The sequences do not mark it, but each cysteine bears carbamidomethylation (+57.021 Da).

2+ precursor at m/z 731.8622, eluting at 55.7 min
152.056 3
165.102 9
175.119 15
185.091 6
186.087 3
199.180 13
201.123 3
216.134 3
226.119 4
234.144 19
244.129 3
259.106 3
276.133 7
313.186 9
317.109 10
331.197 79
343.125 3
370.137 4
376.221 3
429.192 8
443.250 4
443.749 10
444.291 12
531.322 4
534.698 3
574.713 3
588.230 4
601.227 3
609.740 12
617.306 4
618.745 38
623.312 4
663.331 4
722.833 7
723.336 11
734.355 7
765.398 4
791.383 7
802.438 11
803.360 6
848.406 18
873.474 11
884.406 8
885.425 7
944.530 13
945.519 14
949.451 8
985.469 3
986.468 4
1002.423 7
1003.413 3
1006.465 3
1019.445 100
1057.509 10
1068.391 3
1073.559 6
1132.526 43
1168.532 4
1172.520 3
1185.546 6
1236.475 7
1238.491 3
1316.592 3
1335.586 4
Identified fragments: 234.144 (y2+ +SK), 331.197 (y3+ +P), 617.306 (b5+), 1019.445 (b9+), 1132.526 (b10+ +I), 216.134 (y2-H2O+), 313.186 (y3-H2O+), 1002.423 (b9-NH3+), 185.091 (internal PS)
Matches:
  RLESMGETDIPSK, 99%
Matched intensity: 41%
Bond coverage: 4 of 12
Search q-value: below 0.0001
Protein's organism: Ruegeria pomeroyi
Order taken from the database: R1-M5, G6-D9, S12-K13
Probably mixed in: SGGDAEAAAAELRDK (2+), giving 317.109 (b4+), 531.322 (y4+), 802.438 (y7+), 873.474 (y8+), 1073.559 (y10+)

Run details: Species in the dataset: Alteromonas macleodii and Ruegeria pomeroyi DSS-3. Sample details: strain: DSS-3; material: cells; medium: acetate. Proteins were digested with trypsin. Instrument used: Orbitrap Fusion.